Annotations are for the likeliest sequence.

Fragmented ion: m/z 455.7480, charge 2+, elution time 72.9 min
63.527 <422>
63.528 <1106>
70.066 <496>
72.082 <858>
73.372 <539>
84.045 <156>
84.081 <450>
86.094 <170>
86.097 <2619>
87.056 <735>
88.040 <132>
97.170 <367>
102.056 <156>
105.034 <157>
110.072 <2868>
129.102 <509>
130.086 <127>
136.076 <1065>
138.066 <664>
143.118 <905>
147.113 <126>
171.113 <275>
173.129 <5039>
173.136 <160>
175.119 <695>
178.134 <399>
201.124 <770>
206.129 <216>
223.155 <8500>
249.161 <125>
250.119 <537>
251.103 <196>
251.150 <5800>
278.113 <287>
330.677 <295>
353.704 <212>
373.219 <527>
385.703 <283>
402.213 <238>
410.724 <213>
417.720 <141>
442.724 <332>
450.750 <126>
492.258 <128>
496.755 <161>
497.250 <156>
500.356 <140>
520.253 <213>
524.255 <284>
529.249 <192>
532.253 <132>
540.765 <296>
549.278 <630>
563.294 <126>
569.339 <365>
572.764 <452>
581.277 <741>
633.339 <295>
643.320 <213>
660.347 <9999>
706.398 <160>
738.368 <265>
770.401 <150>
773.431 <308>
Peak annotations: 70.066 is P immonium, 86.097 is L/I immonium, 110.072 is H immonium, 175.119 is y(1), 223.155 is a(2), 251.150 is b(2), 330.677 is y(6)++, 402.213 is y(3)-NH3, 492.258 is b(5), 563.294 is y(5), 643.320 is y(6)-NH3, 660.347 is y(6), 773.431 is y(7)
Best hit: HIPGSPFR
Confidence: strong, 95%
Precursor mass error: -0.7 ppm
Matched intensity: 58%
Bonds covered: 5 of 7
Measured neutral mass: 909.481 Da
Apparently also in the isolation window: SLNYNHLM(+15.99)PTR [z=3] - 201.124 is b(2), 373.219 is y(3), 520.253 is y(4), 633.339 is y(5), 770.401 is y(6)

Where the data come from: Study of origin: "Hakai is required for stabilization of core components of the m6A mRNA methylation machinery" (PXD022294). Origin (species): Drosophila melanogaster. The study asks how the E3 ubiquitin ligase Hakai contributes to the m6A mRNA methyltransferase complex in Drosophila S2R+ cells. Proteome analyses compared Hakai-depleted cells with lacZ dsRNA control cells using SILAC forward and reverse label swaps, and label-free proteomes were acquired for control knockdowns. Conditions of this sample: strain: S2R+; material: cells; genotype: control knockdown (lacZ dsRNA). Cleaved with trypsin. Recorded with HCD fragmentation (instrument: Q Exactive Plus).